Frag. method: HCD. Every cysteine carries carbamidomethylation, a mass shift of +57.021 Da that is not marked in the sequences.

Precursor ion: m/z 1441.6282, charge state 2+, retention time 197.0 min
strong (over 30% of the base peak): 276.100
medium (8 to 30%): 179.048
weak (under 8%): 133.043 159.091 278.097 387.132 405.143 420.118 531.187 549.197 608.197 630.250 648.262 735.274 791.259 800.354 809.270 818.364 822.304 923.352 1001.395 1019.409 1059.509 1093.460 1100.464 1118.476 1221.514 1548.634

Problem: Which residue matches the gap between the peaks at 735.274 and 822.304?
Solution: The separation is 87.030, consistent with serine (S) at residue mass 87.032.

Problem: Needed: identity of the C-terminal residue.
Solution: Cysteine (C)

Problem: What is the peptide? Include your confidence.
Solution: STCSGDSGGPLVCNGVLQGITSWGSEPC, probability 99%

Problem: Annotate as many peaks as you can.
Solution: 179.048 (y1), 276.100 (y2), 405.143 (y3), 549.197 (y5), 735.274 (y6), 822.304 (y7), 923.352 (y8), 1093.460 (y10), 1221.514 (y11), 608.197 (b6), 809.270 (b9), 1019.409 (b11), 1118.476 (b12), 1548.634 (b16), 387.132 (y3-H2O), 531.187 (y5-H2O), 791.259 (b9-H2O), 1001.395 (b11-H2O), 1100.464 (b12-H2O), 420.118 (int CSGD), 133.043 (Imm-C(cam)), 159.091 (Imm-W)

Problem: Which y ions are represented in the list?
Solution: y1, y2, y3, y5, y6, y7, y8, y10 and y11.

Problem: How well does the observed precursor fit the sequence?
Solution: Compared with the calculated m/z (1441.6231), the error amounts to +3.5 ppm.

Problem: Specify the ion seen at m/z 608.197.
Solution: The signal at m/z 608.197 is annotated b6: the first 6 residues (STCSGD), charge 1+.

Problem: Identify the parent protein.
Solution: Prostate-specific antigen (KLK3, P07288), residues 207 to 234.